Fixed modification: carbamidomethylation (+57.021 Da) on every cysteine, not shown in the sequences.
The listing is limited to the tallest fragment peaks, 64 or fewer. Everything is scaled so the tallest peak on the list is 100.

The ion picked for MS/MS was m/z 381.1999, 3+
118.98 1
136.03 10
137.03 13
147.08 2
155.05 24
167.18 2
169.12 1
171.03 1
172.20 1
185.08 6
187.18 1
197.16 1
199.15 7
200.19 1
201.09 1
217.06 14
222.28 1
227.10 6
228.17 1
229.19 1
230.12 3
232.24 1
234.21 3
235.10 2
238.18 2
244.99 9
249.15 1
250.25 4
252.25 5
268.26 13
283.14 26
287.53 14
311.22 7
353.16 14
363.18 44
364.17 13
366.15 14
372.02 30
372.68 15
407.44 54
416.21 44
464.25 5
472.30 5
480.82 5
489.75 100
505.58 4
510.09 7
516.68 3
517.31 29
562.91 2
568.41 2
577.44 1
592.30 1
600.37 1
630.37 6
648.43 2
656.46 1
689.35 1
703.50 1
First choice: YFQEDK(+8.01)APK(+8.01) (confidence 99%)
Mods: a heavy SILAC label on K6 and a heavy SILAC label on K9
Elemental formula: C40[13C]12H76N8[15N]4O16
Theoretical neutral mass: 1140.5786 Da
Error: -0.7 ppm
Share of listed intensity explained: 53%
Measured neutral mass: 1140.578 Da
Order not shown by the fragments: Q3-E4, K6-A7
Fragment annotation:
- 136.03: Y immonium
- 137.03: y1-H2O
- 155.05: y1
- 230.12: y4++
- 234.21: y2-H2O
- 252.25: y2
- 283.14: a2
- 287.53: y5++
- 311.22: b2
- 407.44: y7-H2O++
- 416.21: y7++
- 480.82: y8-H2O++
- 489.75: y8++
- 568.41: b4

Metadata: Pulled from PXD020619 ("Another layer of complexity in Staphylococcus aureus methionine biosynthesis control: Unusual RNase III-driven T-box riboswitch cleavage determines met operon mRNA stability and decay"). This one is from Staphylococcus aureus subsp. aureus str. Newman. Sample conditions: strain: Newman; material: cells; medium: chemically defined medium without methionine; treatment: methionine addition after methionine deprivation; dose: 10 mM methionine. Digested with trypsin. Fragment m/z values are accurate only to about 0.5.